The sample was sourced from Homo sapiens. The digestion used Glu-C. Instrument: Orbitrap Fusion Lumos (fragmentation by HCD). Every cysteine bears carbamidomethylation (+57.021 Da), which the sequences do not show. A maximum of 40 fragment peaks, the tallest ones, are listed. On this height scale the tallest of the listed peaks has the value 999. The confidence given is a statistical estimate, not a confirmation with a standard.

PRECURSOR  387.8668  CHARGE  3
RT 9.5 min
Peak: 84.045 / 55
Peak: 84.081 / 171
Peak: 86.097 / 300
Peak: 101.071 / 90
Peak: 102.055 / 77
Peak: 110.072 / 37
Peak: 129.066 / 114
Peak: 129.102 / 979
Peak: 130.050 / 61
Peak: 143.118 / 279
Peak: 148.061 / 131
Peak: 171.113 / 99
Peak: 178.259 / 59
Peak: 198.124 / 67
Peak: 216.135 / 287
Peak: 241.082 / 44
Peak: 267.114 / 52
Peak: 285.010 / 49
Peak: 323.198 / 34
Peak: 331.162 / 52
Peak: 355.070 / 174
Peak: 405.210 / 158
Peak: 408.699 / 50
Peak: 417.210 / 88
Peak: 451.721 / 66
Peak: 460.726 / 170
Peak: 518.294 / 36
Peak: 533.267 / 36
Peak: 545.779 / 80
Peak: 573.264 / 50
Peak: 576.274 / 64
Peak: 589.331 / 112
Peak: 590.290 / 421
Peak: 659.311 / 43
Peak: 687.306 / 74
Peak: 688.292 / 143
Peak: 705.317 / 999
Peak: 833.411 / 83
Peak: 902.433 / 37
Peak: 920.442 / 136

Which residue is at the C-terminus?
E (glutamate).

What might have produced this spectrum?
- AGISKN[Deamidated]GQTRE (0.99)

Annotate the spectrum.
84.045 -> imm(E-H2O), 84.081 -> imm(K-NH3), 86.097 -> imm(L/I), 101.071 -> a2, 102.055 -> imm(E), 129.066 -> b2, 130.050 -> y1-H2O, 143.118 -> int(GI-CO), 148.061 -> y1, 171.113 -> int(GI), 198.124 -> int(SK-H2O), 216.135 -> int(SK), 331.162 -> int(SKN[Deamidated]), 405.210 -> y3, 408.699 -> y7-NH3++, 417.210 -> y7++, 451.721 -> y8-H2O++, 460.726 -> y8++, 533.267 -> y4, 545.779 -> y10++, 573.264 -> y5-NH3, 590.290 -> y5, 687.306 -> y6-H2O, 688.292 -> y6-NH3, 705.317 -> y6, 833.411 -> y7, 902.433 -> y8-H2O, 920.442 -> y8

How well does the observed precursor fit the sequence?
From the calculated m/z, 387.8668, an error of 0.0 ppm follows.